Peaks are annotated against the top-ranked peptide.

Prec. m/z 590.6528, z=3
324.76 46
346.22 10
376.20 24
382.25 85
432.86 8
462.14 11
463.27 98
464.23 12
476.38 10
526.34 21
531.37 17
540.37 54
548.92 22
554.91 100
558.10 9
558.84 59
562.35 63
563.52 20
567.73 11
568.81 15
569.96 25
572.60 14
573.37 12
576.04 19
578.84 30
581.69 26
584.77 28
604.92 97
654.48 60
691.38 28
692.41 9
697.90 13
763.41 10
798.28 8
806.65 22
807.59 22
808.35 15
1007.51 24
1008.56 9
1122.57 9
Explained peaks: y1 +K[+229.1629] 376.20, y2 +S 463.27, y3 +V 562.35, y4 +E 691.38, y4^2 346.22, y7 +TSQ 1007.51, y8 +D 1122.57, b3^2 +[+229.1629]-RFD 324.76, b4 +D 763.41, b4^2 382.25, b5^2 +T 432.86, b6^2 +S 476.38, b7^2 +Q 540.37, b8^2 +E 604.92, b9^2 +V 654.48, b10^2 +S 697.90, b7-H2O^2 531.37, precursor-H2O^3 584.77, y2 isotope 464.23, y3 isotope 563.52, y4 isotope 692.41, y7 isotope 1008.56
Best hit: [+229.1629]-RFDDTSQEVSK[+229.1629], secure, 99%
Mass error: +0.3 ppm | Cleavages seen: 8 of 10 | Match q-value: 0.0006 | Neutral mass: 1768.937 Da | Residues whose order the peaks leave open: R1-D3

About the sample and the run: The sample analysed here came from Mus musculus. Peptides were produced with trypsin as the protease. Acquisition details: instrument Orbitrap Fusion Lumos, fragmentation CID. Low-resolution MS/MS; allow 0.5 m/z on fragment masses.